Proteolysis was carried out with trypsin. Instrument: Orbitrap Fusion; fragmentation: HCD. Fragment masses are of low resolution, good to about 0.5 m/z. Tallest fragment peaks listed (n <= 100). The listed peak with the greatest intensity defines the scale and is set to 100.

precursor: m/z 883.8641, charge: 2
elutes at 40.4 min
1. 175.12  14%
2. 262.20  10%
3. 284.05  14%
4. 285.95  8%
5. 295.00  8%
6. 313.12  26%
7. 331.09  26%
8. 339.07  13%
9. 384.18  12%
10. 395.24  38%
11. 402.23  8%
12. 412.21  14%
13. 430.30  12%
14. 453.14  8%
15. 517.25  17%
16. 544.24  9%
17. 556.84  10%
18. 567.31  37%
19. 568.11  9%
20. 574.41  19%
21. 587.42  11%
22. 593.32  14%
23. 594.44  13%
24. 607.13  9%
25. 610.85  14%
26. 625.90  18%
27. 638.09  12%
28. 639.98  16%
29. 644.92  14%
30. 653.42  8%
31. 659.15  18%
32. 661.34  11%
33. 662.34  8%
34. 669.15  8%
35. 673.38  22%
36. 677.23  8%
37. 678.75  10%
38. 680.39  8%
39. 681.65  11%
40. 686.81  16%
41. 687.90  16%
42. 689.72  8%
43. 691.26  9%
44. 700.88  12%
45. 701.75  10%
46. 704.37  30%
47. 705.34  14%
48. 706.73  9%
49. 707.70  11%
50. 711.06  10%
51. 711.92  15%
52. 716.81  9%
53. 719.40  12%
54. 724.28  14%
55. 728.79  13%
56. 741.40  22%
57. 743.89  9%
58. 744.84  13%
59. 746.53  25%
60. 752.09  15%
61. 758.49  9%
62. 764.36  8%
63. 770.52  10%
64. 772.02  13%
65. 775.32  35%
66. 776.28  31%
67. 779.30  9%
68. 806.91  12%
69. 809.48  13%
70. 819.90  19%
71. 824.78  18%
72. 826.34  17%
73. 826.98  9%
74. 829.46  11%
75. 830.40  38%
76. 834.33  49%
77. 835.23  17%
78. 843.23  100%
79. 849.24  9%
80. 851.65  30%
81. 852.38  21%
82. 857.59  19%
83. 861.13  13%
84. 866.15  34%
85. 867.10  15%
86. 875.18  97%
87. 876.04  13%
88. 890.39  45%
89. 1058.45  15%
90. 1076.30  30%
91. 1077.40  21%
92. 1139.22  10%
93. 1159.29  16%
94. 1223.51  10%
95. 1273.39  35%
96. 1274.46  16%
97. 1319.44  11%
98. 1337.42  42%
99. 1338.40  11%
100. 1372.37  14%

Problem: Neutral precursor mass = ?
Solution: 1765.714 Da, which is the difference m/z − 1.00728 multiplied by 2.

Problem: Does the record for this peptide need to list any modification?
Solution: Affirmative: oxidation on M6.

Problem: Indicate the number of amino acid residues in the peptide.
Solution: The peptide is 15 residues long.

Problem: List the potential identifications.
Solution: ESNVNM[+15.9949]WDAHGDGYR
Match confidence: high

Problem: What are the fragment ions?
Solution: 175.12 y1 +R | 395.24 y3 +GY | 567.31 y5 +GD | 704.37 y6 +H | 775.32 y7 +A | 890.39 y8 +D | 1076.30 y9 +W | 1223.51 y10 +M[+15.9949] | 1337.42 y11 +N | 331.09 b3 +ESN | 430.30 b4 +V | 544.24 b5 +N | 691.26 b6 +M[+15.9949] | 1372.37 b12 | 1058.45 y9-H2O | 313.12 b3-H2O | 412.21 b4-H2O | 673.38 b6-H2O | 402.23 a4 | 875.18 p-H2O^2 | 705.34 y6 isotope | 1077.40 y9 isotope | 1338.40 y11 isotope